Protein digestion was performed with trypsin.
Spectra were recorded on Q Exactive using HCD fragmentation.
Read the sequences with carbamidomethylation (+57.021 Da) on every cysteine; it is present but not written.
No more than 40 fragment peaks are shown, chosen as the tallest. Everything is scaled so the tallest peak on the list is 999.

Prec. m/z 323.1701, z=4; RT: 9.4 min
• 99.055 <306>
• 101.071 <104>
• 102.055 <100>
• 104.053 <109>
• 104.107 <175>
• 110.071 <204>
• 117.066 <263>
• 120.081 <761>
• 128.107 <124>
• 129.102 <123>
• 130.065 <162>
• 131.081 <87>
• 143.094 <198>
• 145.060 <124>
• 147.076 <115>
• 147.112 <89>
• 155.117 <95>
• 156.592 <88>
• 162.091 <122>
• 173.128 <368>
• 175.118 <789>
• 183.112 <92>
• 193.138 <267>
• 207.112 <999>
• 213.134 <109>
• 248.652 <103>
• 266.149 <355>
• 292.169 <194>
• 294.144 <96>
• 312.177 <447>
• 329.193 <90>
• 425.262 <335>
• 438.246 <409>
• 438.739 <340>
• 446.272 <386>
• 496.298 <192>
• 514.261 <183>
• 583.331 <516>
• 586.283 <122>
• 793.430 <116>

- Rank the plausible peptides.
  GSSFQTVSALHR, 99%

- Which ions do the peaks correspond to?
  175.118 -> y1 | 120.081 -> imm(F) | 583.331 -> y5 | 312.177 -> y2 | 425.262 -> y3 | 117.066 -> a2 | 110.071 -> imm(H) | 292.169 -> y5++ | 496.298 -> y4 | 145.060 -> b2 | 213.134 -> y3++ | 101.071 -> imm(Q) | 248.652 -> y4++ | 156.592 -> y2++

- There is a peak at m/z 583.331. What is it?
  You are looking at y5 at m/z 583.331, which corresponds to the last 5 residues (SALHR), charge 1+.

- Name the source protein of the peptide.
  Myosin-6 (Myh6, Q02566), residues 643 to 654; number of other genes with the same peptide: 1.

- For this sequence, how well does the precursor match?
  The error is -0.9 ppm, given a calculated m/z of 323.1704.

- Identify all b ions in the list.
  b2.